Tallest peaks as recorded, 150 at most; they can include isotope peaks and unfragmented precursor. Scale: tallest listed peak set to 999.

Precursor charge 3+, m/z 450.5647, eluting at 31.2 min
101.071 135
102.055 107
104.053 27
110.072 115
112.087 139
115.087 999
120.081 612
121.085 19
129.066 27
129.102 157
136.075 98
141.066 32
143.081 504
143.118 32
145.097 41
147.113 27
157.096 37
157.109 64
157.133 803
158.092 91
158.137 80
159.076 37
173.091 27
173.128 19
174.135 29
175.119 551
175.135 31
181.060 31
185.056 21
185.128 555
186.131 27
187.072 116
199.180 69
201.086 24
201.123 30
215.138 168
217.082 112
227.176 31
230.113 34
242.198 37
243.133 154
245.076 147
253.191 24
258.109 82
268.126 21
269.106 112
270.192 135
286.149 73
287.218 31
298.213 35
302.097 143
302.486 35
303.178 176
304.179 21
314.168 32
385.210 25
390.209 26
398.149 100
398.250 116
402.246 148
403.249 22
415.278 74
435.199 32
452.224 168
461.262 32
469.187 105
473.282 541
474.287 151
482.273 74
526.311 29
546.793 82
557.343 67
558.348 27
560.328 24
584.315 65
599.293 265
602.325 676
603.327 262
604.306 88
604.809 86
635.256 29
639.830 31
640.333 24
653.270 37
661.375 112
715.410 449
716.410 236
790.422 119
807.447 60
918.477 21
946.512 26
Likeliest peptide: AADEGVETVFRR
Conf.: 99%
Close rivals: nothing close
Modified residues: none
Precursor mass error: -0.9 ppm
Intensity explained: 35%
Bond coverage: 6 of 11
Measured neutral mass: 1348.672 Da
Peak identities:
175.119  y1
807.447  y6
482.273  y8++
546.793  y9++
604.306  y10++
639.830  y11++
143.081  b2
258.109  b3
157.109  y1-H2O
158.092  y1-NH3
461.262  y3-NH3
560.328  y4-NH3
661.375  y5-NH3
790.422  y6-NH3
946.512  y8-NH3
115.087  a2
230.113  a3
302.097  internal DEG
102.055  immonium E
112.087  immonium R-NH3
120.081  immonium F
121.085  immonium F M+1
604.809  y10++ M+1
640.333  y11++ M+1
Likely also present: ALIEAVGAR (2+, m/z 450.27): b2 185.128, b3 298.213, y3 303.178, y4 402.246, y5 473.282, y6 602.325, y7 715.410

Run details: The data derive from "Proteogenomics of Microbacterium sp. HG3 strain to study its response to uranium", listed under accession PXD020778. Sample source (organism): Microbacterium sp. Conditions of this sample: strain: HG3. Digest: trypsin. For these measurements the instrument was Q Exactive HF.